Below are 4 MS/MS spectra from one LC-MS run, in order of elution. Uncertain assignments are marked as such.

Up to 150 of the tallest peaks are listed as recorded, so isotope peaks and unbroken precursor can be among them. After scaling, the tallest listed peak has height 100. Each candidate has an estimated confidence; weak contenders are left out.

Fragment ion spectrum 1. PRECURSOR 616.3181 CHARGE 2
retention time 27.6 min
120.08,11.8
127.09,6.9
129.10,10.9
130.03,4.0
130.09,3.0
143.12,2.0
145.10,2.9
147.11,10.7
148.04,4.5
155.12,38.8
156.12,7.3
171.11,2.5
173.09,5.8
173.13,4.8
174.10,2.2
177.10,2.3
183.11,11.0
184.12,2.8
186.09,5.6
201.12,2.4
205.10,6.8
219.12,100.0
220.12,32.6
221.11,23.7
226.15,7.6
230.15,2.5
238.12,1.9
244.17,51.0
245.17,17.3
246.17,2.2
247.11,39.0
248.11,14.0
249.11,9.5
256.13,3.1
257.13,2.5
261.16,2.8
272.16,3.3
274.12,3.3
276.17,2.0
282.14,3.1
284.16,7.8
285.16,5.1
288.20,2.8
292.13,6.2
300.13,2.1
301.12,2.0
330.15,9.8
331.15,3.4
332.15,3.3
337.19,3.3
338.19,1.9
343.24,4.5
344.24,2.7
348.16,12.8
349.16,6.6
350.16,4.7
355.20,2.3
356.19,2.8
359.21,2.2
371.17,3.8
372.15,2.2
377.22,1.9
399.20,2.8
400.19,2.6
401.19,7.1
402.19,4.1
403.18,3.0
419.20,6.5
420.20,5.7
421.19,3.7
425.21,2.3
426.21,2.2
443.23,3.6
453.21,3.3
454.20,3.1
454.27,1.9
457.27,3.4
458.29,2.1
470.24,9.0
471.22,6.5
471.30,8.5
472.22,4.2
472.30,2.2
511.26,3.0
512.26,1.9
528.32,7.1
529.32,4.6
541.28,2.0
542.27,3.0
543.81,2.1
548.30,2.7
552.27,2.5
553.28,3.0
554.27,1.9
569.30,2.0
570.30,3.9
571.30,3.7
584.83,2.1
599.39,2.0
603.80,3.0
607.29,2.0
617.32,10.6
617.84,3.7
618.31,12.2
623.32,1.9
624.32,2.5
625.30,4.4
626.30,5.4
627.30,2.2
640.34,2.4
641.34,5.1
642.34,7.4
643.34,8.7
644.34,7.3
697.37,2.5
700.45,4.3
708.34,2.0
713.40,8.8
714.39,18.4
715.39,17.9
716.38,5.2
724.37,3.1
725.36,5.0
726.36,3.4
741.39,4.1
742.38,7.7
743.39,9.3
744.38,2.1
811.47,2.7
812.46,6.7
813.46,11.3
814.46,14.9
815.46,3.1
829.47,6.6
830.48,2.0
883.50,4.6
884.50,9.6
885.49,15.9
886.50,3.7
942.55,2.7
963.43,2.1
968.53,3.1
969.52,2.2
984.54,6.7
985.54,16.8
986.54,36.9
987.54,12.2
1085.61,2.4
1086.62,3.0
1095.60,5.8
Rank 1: M(ox)VTAVAN(deam)ANVPK
Reliability: 0.98
Peak annotations:
147.11  y1 +K
244.17  y2 +P
343.24  y3 +V
457.27  y4 +N
528.32  y5 +A
643.34  y6 +N(deam)
714.39  y7 +A
813.46  y8 +V
884.50  y9 +A
985.54  y10 +T
247.11  b2 +M(ox)V
348.16  b3 +T
419.20  b4 +A
129.10  y1-H2O
130.09  y1-NH3
226.15  y2-H2O
968.53  y10-NH3
183.11  b2-CH4SO
284.16  b3-CH4SO
330.15  b3-H2O
355.20  b4-CH4SO
401.19  b4-H2O
571.30  b6-H2O
219.12  a2
272.16  internal-VTA
301.12  internal-N(deam)AN
184.12  b2-CH4SO+i
220.12  a2+i
245.17  y2+i
246.17  y2+2i
248.11  b2+i
331.15  b3-H2O+i
349.16  b3+i
402.19  b4-H2O+i
529.32  y5+i

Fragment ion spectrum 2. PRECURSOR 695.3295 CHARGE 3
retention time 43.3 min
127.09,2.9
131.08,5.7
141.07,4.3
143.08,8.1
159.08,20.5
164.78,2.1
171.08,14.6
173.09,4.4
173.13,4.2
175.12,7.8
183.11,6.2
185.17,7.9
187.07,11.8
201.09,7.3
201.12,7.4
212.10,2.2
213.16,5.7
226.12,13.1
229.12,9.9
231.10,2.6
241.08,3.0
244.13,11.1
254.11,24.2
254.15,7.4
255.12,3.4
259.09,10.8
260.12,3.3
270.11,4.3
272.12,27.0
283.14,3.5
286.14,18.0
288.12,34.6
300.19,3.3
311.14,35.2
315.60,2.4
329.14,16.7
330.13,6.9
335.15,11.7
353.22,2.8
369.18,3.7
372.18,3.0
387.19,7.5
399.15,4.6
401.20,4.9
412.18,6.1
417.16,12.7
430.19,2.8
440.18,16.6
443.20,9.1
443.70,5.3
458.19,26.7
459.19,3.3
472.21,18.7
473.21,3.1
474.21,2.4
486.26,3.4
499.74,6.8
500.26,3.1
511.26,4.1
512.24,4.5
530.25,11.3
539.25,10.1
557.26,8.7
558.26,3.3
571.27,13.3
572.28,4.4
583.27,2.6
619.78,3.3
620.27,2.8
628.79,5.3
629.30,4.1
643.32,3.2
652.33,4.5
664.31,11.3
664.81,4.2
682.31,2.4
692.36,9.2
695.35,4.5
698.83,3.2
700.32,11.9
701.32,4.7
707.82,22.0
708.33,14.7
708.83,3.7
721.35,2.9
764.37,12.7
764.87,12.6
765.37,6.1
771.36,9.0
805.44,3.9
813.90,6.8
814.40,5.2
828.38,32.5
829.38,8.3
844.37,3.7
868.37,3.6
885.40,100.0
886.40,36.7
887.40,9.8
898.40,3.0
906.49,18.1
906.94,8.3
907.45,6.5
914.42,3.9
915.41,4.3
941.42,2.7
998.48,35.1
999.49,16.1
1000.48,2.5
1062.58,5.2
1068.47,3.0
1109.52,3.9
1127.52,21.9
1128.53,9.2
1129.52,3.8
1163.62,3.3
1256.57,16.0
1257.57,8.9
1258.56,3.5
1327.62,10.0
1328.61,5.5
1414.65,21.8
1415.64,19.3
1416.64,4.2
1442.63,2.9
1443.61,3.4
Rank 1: (fo)-AATGEVISAEELGGAEVHC(cam)R
Reliability: 0.75
Could also be: AAT(fo)GEVISAEELGGAEVHC(cam)R (0.15); something unlisted (0.10)
Peak annotations, taking the likeliest candidate:
175.12  y1 +R
335.15  y2 +C(cam)
472.21  y3 +H
571.27  y4 +V
286.14  y4²⁺
700.32  y5 +E
771.36  y6 +A
828.38  y7 +G
885.40  y8 +G
443.20  y8²⁺
998.48  y9 +L
499.74  y9²⁺
1127.52  y10 +E
1256.57  y11 +E
628.79  y11²⁺
1327.62  y12 +A
664.31  y12²⁺
1414.65  y13 +S
707.82  y13²⁺
764.37  y14²⁺ +I
813.90  y15²⁺ +V
906.94  y17²⁺ +GE
171.08  b2 +(fo)-AA
272.12  b3 +T
329.14  b4 +G
458.19  b5 +E
557.26  b6 +V
682.31  y5-H2O
868.37  y8-NH3
1109.52  y10-H2O
619.78  y11-H2O²⁺
620.27  y11-NH3²⁺
698.83  y13-H2O²⁺
898.40  y17-NH3²⁺
254.11  b3-H2O
311.14  b4-H2O
440.18  b5-H2O
539.25  b6-H2O
652.33  b7-H2O
1068.47  b11-H2O
143.08  a2
244.13  a3
430.19  a5
131.08  internal-TG-CO
141.07  internal-TG-H2O
159.08  internal-TG
173.09  internal-AT
173.13  internal-IS-CO
183.11  internal-IS-H2O
185.17  internal-VI-CO
187.07  internal-GE
201.09  internal-AE
201.12  internal-IS
213.16  internal-VI
229.12  internal-EV
231.10  internal-EE-CO
241.08  internal-EE-H2O
259.09  internal-EE
270.11  internal-TGE-H2O
288.12  internal-TGE
300.19  internal-VIS
330.13  internal-AEE
372.18  internal-EEL
387.19  internal-TGEV
401.20  internal-ISAE
417.16  internal-SAEE
255.12  b3-H2O+i
443.70  y8²⁺+i
459.19  b5+i
473.21  y3+i
572.28  y4+i
664.81  y12²⁺+i
701.32  y5+i
708.33  y13²⁺+i
708.83  y13²⁺+2i
764.87  y14²⁺+i
765.37  y14²⁺+2i
814.40  y15²⁺+i
829.38  y7+i
886.40  y8+i
887.40  y8+2i
999.49  y9+i
1000.48  y9+2i
1128.53  y10+i
1257.57  y11+i
1415.64  y13+i
1416.64  y13+2i

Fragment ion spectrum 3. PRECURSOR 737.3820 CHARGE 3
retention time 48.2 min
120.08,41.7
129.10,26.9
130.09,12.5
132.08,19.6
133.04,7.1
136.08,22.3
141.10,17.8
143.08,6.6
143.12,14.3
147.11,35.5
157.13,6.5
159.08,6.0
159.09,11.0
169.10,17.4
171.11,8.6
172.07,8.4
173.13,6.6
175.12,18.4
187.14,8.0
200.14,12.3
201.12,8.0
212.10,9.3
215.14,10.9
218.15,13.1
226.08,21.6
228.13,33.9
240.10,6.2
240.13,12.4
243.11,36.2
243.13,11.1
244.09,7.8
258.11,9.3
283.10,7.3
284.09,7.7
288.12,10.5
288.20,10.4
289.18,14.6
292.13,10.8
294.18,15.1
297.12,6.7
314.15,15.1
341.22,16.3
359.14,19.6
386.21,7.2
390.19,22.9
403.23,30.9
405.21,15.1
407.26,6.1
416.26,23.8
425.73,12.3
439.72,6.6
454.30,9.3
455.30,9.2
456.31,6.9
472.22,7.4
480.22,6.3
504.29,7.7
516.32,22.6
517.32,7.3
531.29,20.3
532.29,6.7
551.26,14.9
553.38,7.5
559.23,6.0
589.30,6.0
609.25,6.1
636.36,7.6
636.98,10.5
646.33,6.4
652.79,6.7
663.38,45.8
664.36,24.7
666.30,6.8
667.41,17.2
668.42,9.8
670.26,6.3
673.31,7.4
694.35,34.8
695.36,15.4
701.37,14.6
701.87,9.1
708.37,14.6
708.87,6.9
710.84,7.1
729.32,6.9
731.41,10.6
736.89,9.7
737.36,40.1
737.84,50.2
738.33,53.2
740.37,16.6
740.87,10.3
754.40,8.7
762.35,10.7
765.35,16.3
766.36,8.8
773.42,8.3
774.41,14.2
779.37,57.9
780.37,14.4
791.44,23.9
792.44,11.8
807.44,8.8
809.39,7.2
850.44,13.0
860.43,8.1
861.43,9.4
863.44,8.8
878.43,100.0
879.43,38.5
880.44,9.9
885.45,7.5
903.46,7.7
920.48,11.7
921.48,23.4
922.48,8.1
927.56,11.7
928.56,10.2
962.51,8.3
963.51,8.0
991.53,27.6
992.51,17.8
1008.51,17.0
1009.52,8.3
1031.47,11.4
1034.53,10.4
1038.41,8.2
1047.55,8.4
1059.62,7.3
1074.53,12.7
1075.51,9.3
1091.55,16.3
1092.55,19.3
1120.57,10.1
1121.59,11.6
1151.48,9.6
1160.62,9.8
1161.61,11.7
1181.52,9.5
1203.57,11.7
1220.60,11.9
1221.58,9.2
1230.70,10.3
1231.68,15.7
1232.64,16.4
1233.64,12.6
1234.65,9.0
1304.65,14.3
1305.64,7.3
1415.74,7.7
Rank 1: VQLYQVPGGM(ox)ISNLYN(deam)QLR
Reliability: 0.60
Could also be: VQLYQVP(ox)GGMISNLYN(deam)QLR (0.35)
Peak annotations, taking the likeliest candidate:
175.12  y1 +R
288.20  y2 +L
416.26  y3 +Q
531.29  y4 +N(deam)
694.35  y5 +Y
807.44  y6 +L
921.48  y7 +N
1008.51  y8 +S
1121.59  y9 +I
740.37  y13²⁺
228.13  b2 +VQ
341.22  b3 +L
504.29  b4 +Y
731.41  b6 +QV
708.37  y13-CH4SO²⁺
200.14  a2
136.08  imm(Y)
532.29  y4+i
695.36  y5+i
708.87  y13-CH4SO²⁺+i
740.87  y13²⁺+i
922.48  y7+i
1009.52  y8+i

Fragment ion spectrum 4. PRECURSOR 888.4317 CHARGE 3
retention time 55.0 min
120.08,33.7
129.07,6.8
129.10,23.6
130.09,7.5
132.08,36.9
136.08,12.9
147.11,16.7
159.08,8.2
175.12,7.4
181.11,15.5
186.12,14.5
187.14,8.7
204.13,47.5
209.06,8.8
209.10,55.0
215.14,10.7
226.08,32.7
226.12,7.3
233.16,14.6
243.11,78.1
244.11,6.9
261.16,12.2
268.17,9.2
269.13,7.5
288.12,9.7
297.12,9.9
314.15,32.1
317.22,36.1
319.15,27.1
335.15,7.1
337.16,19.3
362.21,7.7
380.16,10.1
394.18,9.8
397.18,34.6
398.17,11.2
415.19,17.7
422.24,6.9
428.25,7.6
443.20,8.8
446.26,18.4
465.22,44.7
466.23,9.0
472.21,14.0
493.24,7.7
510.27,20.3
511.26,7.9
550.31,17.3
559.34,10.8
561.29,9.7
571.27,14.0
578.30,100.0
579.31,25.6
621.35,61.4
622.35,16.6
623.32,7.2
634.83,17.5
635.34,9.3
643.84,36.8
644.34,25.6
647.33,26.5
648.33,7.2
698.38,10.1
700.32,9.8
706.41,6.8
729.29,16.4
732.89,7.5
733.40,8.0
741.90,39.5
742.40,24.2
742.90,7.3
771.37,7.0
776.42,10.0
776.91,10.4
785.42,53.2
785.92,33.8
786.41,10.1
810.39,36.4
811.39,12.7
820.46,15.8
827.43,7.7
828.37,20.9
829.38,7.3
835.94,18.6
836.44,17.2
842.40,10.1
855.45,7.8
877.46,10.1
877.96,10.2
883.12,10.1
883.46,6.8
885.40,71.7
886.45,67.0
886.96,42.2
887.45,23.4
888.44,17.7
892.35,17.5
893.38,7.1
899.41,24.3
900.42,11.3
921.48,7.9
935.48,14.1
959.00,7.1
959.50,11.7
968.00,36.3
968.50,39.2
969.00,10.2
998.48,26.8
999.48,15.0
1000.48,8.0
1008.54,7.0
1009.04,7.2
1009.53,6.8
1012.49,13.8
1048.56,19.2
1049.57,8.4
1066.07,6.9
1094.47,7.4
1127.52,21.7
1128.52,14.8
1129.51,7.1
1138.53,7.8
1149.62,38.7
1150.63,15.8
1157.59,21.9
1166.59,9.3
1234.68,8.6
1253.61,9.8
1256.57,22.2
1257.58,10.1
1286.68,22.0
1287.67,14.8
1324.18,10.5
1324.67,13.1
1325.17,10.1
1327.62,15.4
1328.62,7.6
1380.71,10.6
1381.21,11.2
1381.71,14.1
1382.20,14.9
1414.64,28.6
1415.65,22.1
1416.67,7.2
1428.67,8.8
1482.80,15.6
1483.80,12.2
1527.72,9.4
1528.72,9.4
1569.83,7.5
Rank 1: HAQGAIC(triox)YTTSPVHTLDNFLELGK
Reliability: 0.90
Peak annotations:
147.11  y1 +K
204.13  y2 +G
317.22  y3 +L
446.26  y4 +E
559.34  y5 +L
706.41  y6 +F
820.46  y7 +N
935.48  y8 +D
1048.56  y9 +L
1149.62  y10 +T
1286.68  y11 +H
643.84  y11²⁺
1482.80  y13 +PV
741.90  y13²⁺
1569.83  y14 +S
785.42  y14²⁺
835.94  y15²⁺ +T
968.00  y17²⁺ +YT
209.10  b2 +HA
337.16  b3 +Q
394.18  b4 +G
465.22  b5 +A
578.30  b6 +I
729.29  b7 +C(triox)
892.35  b8 +Y
129.10  y1-H2O
130.09  y1-NH3
186.12  y2-H2O
428.25  y4-H2O
634.83  y11-H2O²⁺
732.89  y13-H2O²⁺
776.42  y14-H2O²⁺
776.91  y14-NH3²⁺
827.43  y15-NH3²⁺
877.46  y16-H2O²⁺
959.00  y17-H2O²⁺
319.15  b3-H2O
181.11  a2
550.31  a6
129.07  internal-GA
187.14  internal-TL-CO
215.14  internal-TL
233.16  internal-FL-CO
261.16  internal-FL
120.08  imm(F)
136.08  imm(Y)
466.23  b5+i
579.31  b6+i
635.34  y11-H2O²⁺+i
644.34  y11²⁺+i
733.40  y13-H2O²⁺+i
742.40  y13²⁺+i
742.90  y13²⁺+2i
785.92  y14²⁺+i
836.44  y15²⁺+i
877.96  y16-H2O²⁺+i
959.50  y17-H2O²⁺+i
968.50  y17²⁺+i
969.00  y17²⁺+2i
1049.57  y9+i
1483.80  y13+i

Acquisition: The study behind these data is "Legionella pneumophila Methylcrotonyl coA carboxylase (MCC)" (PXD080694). Species listed for the study: Legionella pneumophila subsp. pneumophila and Legionella pneumophila subsp. pneumophila str. Philadelphia 1. Recorded for this sample: strain: Philadelphia 1 (ATCC 33152); extract: StrepXT affinity purification, SDS-PAGE gel band. Proteins were proteolysed with trypsin. Acquisition was done on Orbitrap Exploris 240.